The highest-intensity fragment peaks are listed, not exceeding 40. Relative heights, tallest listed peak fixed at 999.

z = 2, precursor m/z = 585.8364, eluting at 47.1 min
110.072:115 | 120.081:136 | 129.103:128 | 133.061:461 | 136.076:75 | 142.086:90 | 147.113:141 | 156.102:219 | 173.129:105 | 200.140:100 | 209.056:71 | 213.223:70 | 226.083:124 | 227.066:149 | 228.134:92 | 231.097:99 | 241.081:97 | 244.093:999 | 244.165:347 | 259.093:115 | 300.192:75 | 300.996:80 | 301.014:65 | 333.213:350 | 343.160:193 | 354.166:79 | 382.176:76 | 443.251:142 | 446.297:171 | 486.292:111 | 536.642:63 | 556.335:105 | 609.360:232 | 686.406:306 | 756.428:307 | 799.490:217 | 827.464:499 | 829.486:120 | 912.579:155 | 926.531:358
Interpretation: EELLK(lac)EIPK - highly likely, 90%
Mods: lactylation on K5 | Monoisotopic mass: 1169.6544 Da | Matched intensity: 27% | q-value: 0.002 | From protein: D-3-phosphoglycerate dehydrogenase isoform X1 (LOC113214055, A0A9C6WY93) | Location: 38-46 | Precursor neutral mass: 1169.658 Da
Ions assigned:
110.072:115 (?) | 120.081:136 (?) | 129.103:128 (y1-H2O) | 133.061:461 (?) | 136.076:75 (?) | 142.086:90 (?) | 147.113:141 (y1) | 156.102:219 (?) | 173.129:105 (?) | 200.140:100 (?) | 209.056:71 (?) | 213.223:70 (?) | 226.083:124 (?) | 227.066:149 (?) | 228.134:92 (?) | 231.097:99 (a2) | 241.081:97 (b2-H2O) | 244.093:999 (?) | 244.165:347 (y2) | 259.093:115 (b2) | 300.192:75 (?) | 300.996:80 (?) | 301.014:65 (?) | 333.213:350 (?) | 343.160:193 (?) | 354.166:79 (b3-H2O) | 382.176:76 (?) | 443.251:142 (internal LK(lac)E) | 446.297:171 (?) | 486.292:111 (y4) | 536.642:63 (?) | 556.335:105 (internal ELLK(lac)) | 609.360:232 (?) | 686.406:306 (y5) | 756.428:307 (?) | 799.490:217 (y6) | 827.464:499 (?) | 829.486:120 (?) | 912.579:155 (y7) | 926.531:358 (?)

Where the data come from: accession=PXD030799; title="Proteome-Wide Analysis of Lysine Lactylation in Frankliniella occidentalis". Sample from Frankliniella sp. BIOUG14947-G11. Sample details: material: whole insect; extract: anti-lactyllysine immunoaffinity enrichment. The digesting enzyme was trypsin. Spectra were recorded on Q Exactive HF using HCD fragmentation.